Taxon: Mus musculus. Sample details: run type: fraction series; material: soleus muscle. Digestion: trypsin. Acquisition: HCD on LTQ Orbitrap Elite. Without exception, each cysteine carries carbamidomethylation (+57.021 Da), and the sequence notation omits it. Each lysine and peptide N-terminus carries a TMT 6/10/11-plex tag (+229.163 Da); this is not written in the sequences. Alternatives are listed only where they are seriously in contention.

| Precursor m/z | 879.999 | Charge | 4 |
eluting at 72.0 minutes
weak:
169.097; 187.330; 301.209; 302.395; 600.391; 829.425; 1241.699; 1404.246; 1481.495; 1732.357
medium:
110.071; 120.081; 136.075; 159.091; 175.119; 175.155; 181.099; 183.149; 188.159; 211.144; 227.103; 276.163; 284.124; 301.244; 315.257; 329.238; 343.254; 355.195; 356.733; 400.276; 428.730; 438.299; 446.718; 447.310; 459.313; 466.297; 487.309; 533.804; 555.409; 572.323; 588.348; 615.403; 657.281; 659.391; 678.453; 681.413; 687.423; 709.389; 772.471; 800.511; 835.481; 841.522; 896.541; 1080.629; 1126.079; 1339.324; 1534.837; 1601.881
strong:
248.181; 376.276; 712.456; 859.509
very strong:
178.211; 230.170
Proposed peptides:
  AVTSALSPEGVLSIQATPASAQAQLPSPPAAK (confidence 0.90)
Modified residues: only the fixed ones
Intensity explained: 39%
Protein: Heat shock protein beta-6 (Hspb6, Q5EBG6)
Protein's organism: Mus musculus
Precursor neutral mass: 3515.967 Da
Specificity: one end was not made by the enzyme
Residues the ladder does not order: T3-S4, P8-V11, L12-L25, P26-S27, P29-A30
Annotation: 376.276: y1+, 447.310: y2+, 615.403: y4+, 712.456: y5+, 356.733: y5++, 896.541: y7+, 301.209: b1+, 400.276: b2+, 588.348: b4+, 659.391: b5+, 772.471: b6+, 859.509: b7+, 1241.699: b11+, 284.124: int PEG, 230.170: whole tag